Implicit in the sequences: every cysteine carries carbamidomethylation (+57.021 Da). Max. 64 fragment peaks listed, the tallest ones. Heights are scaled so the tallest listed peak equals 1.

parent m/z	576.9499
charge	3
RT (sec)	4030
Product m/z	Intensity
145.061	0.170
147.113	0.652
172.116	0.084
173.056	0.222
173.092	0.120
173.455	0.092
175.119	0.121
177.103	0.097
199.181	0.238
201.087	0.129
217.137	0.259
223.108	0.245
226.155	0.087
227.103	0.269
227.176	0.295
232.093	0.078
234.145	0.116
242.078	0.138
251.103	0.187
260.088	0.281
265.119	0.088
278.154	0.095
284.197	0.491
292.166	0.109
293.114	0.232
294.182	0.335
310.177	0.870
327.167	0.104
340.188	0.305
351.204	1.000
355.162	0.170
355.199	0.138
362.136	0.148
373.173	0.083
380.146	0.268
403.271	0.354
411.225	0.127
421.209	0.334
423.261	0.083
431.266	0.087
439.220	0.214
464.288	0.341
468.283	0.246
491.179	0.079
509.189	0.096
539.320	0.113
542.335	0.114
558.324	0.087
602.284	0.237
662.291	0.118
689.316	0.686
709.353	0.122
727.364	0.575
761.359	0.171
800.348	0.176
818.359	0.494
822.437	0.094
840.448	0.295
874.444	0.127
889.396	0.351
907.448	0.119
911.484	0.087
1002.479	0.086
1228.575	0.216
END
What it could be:
  DGSIKPELAESYEYK (confidence 99%)
Modifications: none; Precursor error: +1.4 ppm; Intensity explained: 65%; Bonds covered: 12 of 14; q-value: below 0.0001; Order taken from the database: D1-G2, P6-E7
Assignments:
ion	m/z
y(1)	147.113
y(2)	310.177
y(3)	439.220
y(4)	602.284
y(5)	689.316
y(6)	818.359
y(7)	889.396
y(8)	1002.479
y(10)	1228.575
b(2)	173.056
b(3)	260.088
b(4)	373.173
b(7)	727.364
b(8)	840.448
b(9)	911.484
y(2)-H2O	292.166
y(3)-H2O	421.209
y(6)-H2O	800.348
b(3)-H2O	242.078
b(4)-H2O	355.162
b(7)-H2O	709.353
b(8)-H2O	822.437
a(2)	145.061
a(3)	232.093
internal AE-CO	173.092
internal AE	201.087
internal SY-CO	223.108
internal KP	226.155
internal PE	227.103
internal SY	251.103
internal YE-CO	265.119
internal YE	293.114
internal PEL	340.188
internal KPE	355.199
internal ESY-H2O	362.136
internal ESY	380.146
internal PELA	411.225
internal IKPE	468.283
internal ESYE	509.189

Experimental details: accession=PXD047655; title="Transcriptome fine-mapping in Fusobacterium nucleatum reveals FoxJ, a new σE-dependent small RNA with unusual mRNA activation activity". Organism: Fusobacterium nucleatum subsp. nucleatum ATCC 23726. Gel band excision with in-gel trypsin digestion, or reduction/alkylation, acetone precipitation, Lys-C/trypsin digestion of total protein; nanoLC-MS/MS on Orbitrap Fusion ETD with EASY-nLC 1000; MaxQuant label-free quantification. Sample details: strain: ATCC 23726; material: cells; genome: NZ_CP028109.1. Protease used: trypsin. MS instrument: Orbitrap Fusion | fragmentation: HCD.